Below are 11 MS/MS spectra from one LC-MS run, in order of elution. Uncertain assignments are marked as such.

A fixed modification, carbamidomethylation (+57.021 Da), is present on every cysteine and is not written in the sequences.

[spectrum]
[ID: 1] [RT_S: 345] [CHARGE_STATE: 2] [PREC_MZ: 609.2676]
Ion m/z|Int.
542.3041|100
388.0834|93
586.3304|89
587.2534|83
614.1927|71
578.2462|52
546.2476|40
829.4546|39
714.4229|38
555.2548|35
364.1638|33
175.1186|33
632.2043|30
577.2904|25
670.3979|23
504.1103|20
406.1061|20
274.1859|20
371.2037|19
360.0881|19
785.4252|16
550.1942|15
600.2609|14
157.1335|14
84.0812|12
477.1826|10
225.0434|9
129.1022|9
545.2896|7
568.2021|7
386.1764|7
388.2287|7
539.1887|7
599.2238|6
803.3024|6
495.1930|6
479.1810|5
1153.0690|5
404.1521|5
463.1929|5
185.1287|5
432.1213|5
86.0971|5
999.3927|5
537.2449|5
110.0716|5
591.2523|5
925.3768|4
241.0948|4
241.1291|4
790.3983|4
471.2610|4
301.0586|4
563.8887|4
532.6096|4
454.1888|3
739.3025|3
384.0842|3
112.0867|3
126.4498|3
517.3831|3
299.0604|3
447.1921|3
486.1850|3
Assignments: no ion series assigned
Peptide matches: no peptide assigned
Neutral mass: 1216.521 Da

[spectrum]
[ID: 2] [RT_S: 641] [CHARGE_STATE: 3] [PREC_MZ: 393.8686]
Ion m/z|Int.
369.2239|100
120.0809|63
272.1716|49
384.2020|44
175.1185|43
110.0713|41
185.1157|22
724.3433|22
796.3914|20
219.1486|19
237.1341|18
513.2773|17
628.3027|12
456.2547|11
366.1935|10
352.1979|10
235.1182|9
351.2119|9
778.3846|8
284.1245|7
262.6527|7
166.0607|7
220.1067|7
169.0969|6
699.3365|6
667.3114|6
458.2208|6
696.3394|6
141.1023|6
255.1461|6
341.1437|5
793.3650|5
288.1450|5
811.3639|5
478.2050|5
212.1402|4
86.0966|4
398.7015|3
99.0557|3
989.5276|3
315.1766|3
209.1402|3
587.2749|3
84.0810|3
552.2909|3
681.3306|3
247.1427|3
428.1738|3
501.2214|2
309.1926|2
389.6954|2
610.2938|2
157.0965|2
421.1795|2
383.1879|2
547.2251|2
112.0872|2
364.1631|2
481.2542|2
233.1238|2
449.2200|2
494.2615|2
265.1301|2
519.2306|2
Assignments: no ion series assigned
Peptide matches: no reliable match
Neutral mass: 1178.584 Da

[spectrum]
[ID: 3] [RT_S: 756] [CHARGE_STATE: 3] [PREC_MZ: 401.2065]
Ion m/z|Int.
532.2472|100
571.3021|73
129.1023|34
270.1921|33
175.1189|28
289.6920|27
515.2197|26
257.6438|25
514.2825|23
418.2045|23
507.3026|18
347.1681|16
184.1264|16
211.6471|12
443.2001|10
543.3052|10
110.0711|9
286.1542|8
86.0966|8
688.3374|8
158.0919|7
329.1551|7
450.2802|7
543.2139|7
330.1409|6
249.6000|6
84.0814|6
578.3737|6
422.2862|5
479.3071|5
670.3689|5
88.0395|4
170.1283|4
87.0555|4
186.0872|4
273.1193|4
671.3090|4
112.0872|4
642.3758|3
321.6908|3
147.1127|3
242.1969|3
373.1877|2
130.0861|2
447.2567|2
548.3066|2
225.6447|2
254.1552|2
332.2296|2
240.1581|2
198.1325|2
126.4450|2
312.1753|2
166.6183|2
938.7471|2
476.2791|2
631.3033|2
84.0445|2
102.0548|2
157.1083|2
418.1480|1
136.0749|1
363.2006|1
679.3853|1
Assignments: no ion series assigned
Peptide matches: not identified
Neutral mass: 1200.598 Da

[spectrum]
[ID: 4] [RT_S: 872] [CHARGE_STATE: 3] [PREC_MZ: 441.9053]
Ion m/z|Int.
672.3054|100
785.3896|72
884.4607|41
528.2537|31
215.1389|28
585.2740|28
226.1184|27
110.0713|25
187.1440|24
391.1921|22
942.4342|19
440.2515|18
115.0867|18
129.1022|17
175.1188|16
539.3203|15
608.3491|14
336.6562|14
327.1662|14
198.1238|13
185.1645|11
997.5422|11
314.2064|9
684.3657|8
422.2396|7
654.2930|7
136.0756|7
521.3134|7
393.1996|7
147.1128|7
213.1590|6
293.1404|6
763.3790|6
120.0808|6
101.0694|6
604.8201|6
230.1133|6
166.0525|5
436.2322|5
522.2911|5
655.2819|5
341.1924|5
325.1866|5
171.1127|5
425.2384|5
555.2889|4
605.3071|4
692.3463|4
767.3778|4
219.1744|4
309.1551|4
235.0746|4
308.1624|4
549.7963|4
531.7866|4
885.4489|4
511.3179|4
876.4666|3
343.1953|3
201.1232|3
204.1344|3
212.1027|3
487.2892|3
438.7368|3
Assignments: no ion series assigned
Peptide matches: none found
Neutral mass: 1322.694 Da

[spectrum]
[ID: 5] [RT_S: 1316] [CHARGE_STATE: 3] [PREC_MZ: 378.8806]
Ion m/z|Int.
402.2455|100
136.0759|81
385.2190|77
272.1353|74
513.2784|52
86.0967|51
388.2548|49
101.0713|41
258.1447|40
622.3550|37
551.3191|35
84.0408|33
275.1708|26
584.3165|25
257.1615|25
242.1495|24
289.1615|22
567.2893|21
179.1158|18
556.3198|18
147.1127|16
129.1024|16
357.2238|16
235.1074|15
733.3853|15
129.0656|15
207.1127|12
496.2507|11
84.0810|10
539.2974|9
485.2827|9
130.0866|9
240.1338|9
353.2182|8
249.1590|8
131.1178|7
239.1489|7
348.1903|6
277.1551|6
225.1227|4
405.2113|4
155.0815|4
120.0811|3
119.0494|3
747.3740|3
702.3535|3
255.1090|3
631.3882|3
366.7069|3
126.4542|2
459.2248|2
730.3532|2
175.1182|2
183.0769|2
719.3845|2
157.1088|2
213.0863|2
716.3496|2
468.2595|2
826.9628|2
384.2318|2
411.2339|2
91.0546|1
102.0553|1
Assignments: 402.2455 y3, 385.2190 y3-NH3, 272.1353 y2-NH3, 86.0967 immonium L/I, 258.1447 b2, 289.1615 y2, 733.3853 b6, 84.0810 immonium K-NH3, 240.1338 b2-H2O, 353.2182 b3-H2O, 120.0811 immonium F, 747.3740 y6-NH3, 175.1182 y1, 157.1088 y1-H2O, 384.2318 y3-H2O, 102.0553 a1
Peptide matches:
1. EKLNTFLNR | weak, 60%
2. other | weak, 40%
Neutral mass: 1133.620 Da

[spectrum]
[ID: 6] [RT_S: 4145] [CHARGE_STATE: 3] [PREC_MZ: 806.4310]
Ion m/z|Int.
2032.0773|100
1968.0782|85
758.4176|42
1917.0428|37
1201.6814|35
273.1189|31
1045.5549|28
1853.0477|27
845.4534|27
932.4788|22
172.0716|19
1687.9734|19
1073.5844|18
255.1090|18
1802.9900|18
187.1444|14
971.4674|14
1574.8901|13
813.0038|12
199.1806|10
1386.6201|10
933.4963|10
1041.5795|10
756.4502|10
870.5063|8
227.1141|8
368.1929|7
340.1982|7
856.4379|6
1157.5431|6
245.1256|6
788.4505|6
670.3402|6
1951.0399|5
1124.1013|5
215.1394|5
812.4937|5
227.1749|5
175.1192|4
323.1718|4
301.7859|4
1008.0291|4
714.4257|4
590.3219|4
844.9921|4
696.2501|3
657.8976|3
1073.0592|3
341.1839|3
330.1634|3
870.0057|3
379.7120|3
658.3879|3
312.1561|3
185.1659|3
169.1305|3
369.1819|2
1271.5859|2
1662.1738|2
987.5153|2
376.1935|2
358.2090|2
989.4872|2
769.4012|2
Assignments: no ion series assigned
Peptide matches: no peptide assigned
Neutral mass: 2416.271 Da

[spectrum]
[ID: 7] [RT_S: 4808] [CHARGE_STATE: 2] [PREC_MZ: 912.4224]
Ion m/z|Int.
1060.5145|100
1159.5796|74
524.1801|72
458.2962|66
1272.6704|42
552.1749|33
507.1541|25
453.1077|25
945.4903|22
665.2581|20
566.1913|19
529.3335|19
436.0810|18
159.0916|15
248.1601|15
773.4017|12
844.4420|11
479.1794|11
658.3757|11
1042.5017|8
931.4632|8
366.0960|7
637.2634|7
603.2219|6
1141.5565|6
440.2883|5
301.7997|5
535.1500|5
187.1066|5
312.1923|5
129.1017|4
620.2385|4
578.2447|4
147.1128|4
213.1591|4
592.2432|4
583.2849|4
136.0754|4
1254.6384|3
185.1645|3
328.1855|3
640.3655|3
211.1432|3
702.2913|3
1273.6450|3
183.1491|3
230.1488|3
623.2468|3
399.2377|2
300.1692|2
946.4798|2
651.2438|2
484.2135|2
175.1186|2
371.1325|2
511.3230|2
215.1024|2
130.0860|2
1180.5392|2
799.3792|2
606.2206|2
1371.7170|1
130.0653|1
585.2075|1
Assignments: no ion series assigned
Peptide matches: unassigned
Neutral mass: 1822.830 Da

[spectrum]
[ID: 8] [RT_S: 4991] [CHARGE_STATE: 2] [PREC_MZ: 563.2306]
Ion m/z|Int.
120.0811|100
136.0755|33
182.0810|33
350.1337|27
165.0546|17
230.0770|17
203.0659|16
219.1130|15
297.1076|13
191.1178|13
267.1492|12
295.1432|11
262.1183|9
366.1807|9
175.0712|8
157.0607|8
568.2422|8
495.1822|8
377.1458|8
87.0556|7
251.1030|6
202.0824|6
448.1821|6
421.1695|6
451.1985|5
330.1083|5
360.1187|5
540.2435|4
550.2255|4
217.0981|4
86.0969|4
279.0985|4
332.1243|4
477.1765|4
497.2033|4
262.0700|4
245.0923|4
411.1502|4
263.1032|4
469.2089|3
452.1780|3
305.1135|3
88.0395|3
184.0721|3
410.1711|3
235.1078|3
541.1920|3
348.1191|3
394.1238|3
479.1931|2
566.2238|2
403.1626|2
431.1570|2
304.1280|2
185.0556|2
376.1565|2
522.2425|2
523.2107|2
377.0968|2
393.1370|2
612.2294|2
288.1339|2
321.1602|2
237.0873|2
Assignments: no ion series assigned
Peptide matches: no confident match
Neutral mass: 1124.447 Da

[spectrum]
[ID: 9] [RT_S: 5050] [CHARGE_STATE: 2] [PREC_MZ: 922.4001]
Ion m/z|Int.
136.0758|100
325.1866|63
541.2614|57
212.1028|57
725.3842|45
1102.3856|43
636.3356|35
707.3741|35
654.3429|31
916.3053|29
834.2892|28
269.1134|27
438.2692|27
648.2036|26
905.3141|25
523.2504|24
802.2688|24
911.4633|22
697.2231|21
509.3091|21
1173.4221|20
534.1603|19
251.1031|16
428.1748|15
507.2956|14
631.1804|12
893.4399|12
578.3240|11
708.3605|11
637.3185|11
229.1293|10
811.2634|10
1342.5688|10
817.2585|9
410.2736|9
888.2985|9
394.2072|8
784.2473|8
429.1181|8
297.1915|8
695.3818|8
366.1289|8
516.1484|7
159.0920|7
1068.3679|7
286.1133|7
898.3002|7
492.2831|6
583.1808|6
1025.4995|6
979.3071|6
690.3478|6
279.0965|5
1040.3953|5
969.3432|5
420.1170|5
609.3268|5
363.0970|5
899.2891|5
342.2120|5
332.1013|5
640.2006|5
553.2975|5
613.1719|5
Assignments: no ion series assigned
Peptide matches: unassigned
Neutral mass: 1842.786 Da

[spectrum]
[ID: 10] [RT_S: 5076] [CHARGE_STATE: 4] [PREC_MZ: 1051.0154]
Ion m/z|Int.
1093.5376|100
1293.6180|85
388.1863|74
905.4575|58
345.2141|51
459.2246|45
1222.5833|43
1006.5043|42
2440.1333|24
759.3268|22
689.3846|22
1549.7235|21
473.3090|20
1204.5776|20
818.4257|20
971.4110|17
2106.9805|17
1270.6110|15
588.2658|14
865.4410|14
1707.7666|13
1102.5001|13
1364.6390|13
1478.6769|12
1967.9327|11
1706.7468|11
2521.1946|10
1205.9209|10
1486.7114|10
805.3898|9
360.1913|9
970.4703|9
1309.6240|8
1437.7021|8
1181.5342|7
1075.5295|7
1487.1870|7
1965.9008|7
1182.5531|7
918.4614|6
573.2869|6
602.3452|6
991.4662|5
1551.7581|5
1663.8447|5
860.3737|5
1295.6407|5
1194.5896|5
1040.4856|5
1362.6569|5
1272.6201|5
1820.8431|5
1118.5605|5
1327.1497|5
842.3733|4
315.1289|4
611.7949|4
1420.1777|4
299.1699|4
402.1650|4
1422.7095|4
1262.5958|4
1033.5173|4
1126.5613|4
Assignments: no ion series assigned
Peptide matches: unidentified
Neutral mass: 4200.032 Da

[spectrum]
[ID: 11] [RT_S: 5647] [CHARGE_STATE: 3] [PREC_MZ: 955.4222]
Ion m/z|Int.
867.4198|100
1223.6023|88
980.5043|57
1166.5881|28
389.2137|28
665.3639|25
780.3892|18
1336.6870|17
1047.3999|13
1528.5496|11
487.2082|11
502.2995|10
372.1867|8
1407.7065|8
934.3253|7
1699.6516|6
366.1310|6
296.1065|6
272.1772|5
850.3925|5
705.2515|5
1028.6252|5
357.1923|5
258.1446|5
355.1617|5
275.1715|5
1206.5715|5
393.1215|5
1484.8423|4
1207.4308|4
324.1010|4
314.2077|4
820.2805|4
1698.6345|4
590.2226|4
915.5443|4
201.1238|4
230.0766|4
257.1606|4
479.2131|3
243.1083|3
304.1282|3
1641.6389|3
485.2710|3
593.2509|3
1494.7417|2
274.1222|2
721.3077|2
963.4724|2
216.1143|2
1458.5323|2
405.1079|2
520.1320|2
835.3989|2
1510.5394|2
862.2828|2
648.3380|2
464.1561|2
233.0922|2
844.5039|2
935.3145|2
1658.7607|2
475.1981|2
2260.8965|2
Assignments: no ion series assigned
Peptide matches: no reliable match
Neutral mass: 2863.245 Da

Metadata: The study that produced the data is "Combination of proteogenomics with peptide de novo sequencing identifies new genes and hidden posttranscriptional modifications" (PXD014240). Species sampled: Sordaria macrospora. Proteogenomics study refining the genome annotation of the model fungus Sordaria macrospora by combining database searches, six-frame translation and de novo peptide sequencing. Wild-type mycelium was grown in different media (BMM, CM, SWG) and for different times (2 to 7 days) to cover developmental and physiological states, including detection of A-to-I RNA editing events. Sample conditions: strain: R19027 (wild type); genotype: wild type; genome: PRJNA391581; material: mycelium; time: 7 days; medium: BMM liquid medium; method: trypsin digestion, pH 8. Cleavage enzyme: trypsin.